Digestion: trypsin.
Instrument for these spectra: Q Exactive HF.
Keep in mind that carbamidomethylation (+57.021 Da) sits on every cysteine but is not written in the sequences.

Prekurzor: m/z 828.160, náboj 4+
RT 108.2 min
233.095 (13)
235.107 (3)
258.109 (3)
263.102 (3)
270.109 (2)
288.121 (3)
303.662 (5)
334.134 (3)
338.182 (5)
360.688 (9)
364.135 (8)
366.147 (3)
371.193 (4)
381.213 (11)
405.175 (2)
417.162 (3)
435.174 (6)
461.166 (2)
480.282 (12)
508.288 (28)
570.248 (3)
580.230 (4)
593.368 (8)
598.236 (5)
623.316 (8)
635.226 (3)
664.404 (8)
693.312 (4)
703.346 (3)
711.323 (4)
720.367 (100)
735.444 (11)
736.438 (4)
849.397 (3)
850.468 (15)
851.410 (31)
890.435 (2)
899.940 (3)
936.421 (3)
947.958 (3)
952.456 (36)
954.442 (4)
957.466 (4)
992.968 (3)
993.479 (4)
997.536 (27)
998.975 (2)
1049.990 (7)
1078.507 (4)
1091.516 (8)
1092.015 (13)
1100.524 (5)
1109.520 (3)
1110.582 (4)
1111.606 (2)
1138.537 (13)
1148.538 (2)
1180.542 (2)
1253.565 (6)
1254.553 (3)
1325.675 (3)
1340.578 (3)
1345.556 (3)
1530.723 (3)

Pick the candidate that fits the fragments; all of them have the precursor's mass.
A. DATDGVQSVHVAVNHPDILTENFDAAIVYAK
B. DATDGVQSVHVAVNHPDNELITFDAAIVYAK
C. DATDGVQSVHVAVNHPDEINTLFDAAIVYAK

Candidate C, DATDGVQSVHVAVNHPDEINTLFDAAIVYAK. A count of matched b and y ions gives 11 for A, 12 for B and 15 for C.

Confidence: probable, 90%
Fragment assignments: 258.109 int DAA; 270.109 b3-H2O; 288.121 b3; 371.193 int DAAI; 381.213 y3; 405.175 int FDAA; 480.282 y4; 593.368 y5; 664.404 y6; 735.444 y7; 850.468 y8; 936.421 b18^2; 992.968 b19^2; 997.536 y9; 1049.990 b20^2; 1091.516 b11-H2O; 1092.015 b21-NH3^2; 1100.524 b21^2; 1109.520 b11; 1148.538 b22-NH3^2; 1180.542 b12; 1530.723 b15